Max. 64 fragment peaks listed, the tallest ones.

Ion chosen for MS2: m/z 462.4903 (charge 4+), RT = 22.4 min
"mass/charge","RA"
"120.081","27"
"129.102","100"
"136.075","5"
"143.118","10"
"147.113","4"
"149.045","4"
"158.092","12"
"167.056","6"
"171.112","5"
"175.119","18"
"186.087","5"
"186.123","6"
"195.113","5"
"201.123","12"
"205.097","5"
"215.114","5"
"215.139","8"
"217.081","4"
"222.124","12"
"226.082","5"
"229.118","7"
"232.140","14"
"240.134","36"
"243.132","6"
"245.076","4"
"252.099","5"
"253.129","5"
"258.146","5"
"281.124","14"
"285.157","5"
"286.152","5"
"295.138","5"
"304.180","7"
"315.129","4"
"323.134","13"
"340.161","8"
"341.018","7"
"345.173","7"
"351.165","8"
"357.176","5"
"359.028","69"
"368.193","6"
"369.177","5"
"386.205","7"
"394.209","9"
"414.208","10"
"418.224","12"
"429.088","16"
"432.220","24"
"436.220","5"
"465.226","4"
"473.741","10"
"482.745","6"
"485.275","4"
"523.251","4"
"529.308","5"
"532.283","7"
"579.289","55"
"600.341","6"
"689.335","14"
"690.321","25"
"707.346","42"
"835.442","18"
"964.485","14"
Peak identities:
175.12 → y1
232.14 → y2
432.22 → y4
579.29 → y5
707.35 → y6
835.44 → y7
418.22 → y7++
964.49 → y8
482.75 → y8++
532.28 → y9++
689.34 → y12++
158.09 → y1-NH3
215.11 → y2-NH3
286.15 → y3-NH3
414.21 → y4-H2O
690.32 → y6-NH3
345.17 → y6-H2O++
473.74 → y8-H2O++
340.16 → b4-NH3
143.12 → internal AV-CO
171.11 → internal AV
186.09 → internal NA
186.12 → internal GK
201.12 → internal VE-CO
215.14 → internal IE-CO
229.12 → internal VE
240.13 → internal EK-H2O
243.13 → internal IE
258.15 → internal EK
285.16 → internal NAV
315.13 → internal ENA
357.18 → internal IEN
368.19 → internal EKQ-H2O
386.21 → internal EKQ
485.28 → internal KIEN
120.08 → Imm-F
Likeliest peptide: NGGKIENAVEKQFEAGR (0.99)
Modified residues: none
Elemental formula: C78H127N25O27
Monoisotopic mass: 1845.9333 Da
Precursor mass error: -0.7 ppm
Explained intensity: 58%
Cleavages seen: 9 of 16
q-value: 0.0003
Protein: 40S ribosomal protein S8 (AA0117_g7983, A0A177E1U9)
Location: 152-168
Neutral mass: 1845.932 Da
Order not shown by the fragments: N1-I5, E6-A8, E14-A15

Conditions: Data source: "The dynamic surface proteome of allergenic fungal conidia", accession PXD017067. For digestion, trypsin was used. Mass spectrometer: Q Exactive.